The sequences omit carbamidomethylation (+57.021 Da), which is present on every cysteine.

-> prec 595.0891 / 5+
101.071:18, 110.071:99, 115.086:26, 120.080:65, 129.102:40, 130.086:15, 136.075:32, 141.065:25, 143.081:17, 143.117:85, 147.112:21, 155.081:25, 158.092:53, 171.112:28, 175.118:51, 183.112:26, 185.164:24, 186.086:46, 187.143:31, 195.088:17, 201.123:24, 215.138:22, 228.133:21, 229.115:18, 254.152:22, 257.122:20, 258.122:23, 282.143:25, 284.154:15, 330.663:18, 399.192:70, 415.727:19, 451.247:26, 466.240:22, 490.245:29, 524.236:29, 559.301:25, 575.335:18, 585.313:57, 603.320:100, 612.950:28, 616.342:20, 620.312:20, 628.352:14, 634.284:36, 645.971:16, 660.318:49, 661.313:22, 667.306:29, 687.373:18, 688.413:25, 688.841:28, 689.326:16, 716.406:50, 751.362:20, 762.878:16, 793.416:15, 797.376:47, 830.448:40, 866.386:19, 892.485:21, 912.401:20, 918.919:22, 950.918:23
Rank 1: RPFTTLNAAVDDM[Oxidation]FHTLIDHGHYQR
How sure: almost certain
Other possibilities: nothing close
PTMs: oxidation on M13 | Precursor mass error: -3.5 ppm | Bond coverage: 13 of 24 | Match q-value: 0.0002 | Observed mass: 2970.409 Da
Fragment matches: b5 603.32, H immonium 110.07, internal AV-CO 143.12, y6^2+ 399.19, F immonium 120.08, b5-H2O 585.31, y1-NH3 158.09, y1 175.12, b6 716.41, y5 660.32, y6 797.38, internal NA 186.09, b7 830.45, y15^3+ 634.28, Y immonium 136.08, internal TL-CO 187.14, y16^3+ 667.31, y11^2+ 688.84, internal AV 171.11, b8^2+ 451.25, internal AA-CO 115.09, a6 688.41, y15^2+ 950.92, y15-CH4SO^2+ 918.92, y3 466.24, internal TL 215.14, internal LN 228.13, internal NAA 257.12, y7 912.40, y10^2+ 620.31, b7^2+ 415.73, y5^2+ 330.66, Q immonium 101.07, internal HG 195.09, internal AA 143.08

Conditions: Proteins were cut into peptides with trypsin. Recorded with HCD fragmentation (instrument: Q Exactive HF).